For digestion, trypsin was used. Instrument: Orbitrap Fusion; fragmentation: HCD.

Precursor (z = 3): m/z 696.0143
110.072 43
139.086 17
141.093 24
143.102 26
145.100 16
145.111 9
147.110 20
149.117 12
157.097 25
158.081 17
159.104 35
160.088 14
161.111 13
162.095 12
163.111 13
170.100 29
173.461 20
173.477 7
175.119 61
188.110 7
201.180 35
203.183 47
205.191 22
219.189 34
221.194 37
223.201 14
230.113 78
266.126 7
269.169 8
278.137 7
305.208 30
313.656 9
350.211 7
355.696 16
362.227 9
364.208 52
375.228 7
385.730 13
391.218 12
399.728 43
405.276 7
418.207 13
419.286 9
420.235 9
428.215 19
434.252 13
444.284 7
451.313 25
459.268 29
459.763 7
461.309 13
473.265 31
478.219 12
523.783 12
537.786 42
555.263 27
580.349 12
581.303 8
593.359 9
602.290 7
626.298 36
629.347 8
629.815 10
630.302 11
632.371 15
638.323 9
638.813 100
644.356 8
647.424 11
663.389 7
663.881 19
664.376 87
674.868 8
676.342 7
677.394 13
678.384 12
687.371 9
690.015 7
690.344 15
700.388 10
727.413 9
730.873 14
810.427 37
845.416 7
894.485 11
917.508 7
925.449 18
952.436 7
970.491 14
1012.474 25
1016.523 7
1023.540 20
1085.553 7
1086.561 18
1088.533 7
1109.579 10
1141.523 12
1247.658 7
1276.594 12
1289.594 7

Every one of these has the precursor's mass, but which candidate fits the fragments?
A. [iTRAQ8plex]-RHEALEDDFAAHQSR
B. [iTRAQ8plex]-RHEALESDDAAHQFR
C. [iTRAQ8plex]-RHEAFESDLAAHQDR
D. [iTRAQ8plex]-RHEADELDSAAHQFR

C.

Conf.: 99%
What each peak is: y1 175.119 | y3 418.207 | y4 555.263 | y4++ 278.137 | y5 626.298 | y5++ 313.656 | y7 810.427 | y8 925.449 | y9 1012.474 | y10 1141.523 | b1 461.309 | b3 727.413 | b3++ 364.208 | b4++ 399.728 | b5++ 473.265 | b6++ 537.786 | b7++ 581.303 | b8++ 638.813 | b10++ 730.873 | b3-NH3++ 355.696 | b4-NH3++ 391.218 | b8-H2O++ 629.815 | b8-NH3++ 630.302 | parent-H2O+++ 690.015 | parent-NH3+++ 690.344 | Imm-H 110.072